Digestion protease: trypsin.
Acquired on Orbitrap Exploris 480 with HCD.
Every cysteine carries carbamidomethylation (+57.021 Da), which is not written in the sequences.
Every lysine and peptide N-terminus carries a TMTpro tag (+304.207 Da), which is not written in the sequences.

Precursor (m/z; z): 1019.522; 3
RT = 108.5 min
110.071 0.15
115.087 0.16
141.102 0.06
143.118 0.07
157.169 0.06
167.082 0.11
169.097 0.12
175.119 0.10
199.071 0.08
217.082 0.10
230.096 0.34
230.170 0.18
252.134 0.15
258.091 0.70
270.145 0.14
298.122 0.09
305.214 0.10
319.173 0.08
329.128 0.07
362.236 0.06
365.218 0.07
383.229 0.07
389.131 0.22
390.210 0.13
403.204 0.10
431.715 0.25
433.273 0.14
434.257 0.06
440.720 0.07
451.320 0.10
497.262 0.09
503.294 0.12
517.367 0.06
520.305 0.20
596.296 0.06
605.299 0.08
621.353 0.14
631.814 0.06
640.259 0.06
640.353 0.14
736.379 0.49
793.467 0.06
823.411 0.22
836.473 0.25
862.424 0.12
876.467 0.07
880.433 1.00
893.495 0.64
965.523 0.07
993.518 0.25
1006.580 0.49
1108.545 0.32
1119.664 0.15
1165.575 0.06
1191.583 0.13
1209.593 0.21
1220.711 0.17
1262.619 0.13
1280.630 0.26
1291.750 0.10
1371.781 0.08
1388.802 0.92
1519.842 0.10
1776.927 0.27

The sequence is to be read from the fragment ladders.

A precursor at m/z 1019.522 with charge 3+ means a neutral mass of 3055.544 Da.

y ions: C-terminus first, starting mass water plus a proton (19.018):
y1 175.119: +156.101 = R
y3 319.173: +144.054 = perhaps G + S (order unknown)
y4 390.210: +71.037 = A
y5 503.294: +113.084 = L/I
y6 640.353: +137.059 = H
y8 836.473: +196.120 = perhaps P + V (order unknown)
y9 893.495: +57.022 = G
y10 1006.580: +113.085 = L/I
y11 1119.664: +113.084 = L/I
y12 1220.711: +101.047 = T
y13 1291.750: +71.039 = A
y14 1388.802: +97.052 = P
y15 1519.842: +131.040 = M
y17 1776.927: +257.085 = perhaps C(+57.02) + P, or E + Q (order unknown)
Gap from the last y ion to MH+: 1279.62 = an unresolved gap

From the N-terminus, the b series, with one proton (1.007) as its origin:
b1 362.236: +361.229 = G with the terminal +304.21
b2 433.273: +71.037 = A
b3 520.305: +87.032 = S
b4 621.353: +101.048 = T
b5 736.379: +115.026 = D
b6 823.411: +87.032 = S
b7 880.433: +57.022 = G
b8 993.518: +113.085 = L/I
b9 1108.545: +115.027 = D
b10 1209.593: +101.048 = T
b11 1280.630: +71.037 = A

So far the sequence reads GASTDSGLDTA<gap 257.085>MPATLLG<gap 196.120>HLA<gap 144.054>R, with masses in place of the unread parts. Any L could be I.

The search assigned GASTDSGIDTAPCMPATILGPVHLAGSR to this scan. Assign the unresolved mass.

257.085 = PC[+57.0215] (calculated 257.083)
196.120 = PV (calculated 196.121)
144.054 = GS (calculated 144.053)
Calculated mass 3055.539 Da; observed 3055.544 Da.

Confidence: very strong
Fragment assignments:
175.119  y1
319.173  y3
390.210  y4
503.294  y5
640.353  y6
836.473  y8
893.495  y9
1006.580  y10
1119.664  y11
1220.711  y12
1291.750  y13
1388.802  y14
1519.842  y15
1776.927  y17
362.236  b1
433.273  b2
520.305  b3
621.353  b4
736.379  b5
823.411  b6
880.433  b7
993.518  b8
1108.545  b9
1209.593  b10
1280.630  b11
876.467  y9-NH3
1371.781  y14-NH3
862.424  b7-H2O
1191.583  b10-H2O
1262.619  b11-H2O
965.523  a8
141.102  AP-CO internal
169.097  AP internal
199.071  TD-H2O internal
217.082  TD internal
230.096  PC-CO internal
252.134  TAP-H2O internal
258.091  PC internal
270.145  TAP internal
329.128  APC internal
383.229  PATI internal
389.131  PCM internal
110.071  immonium H
305.214  tag ion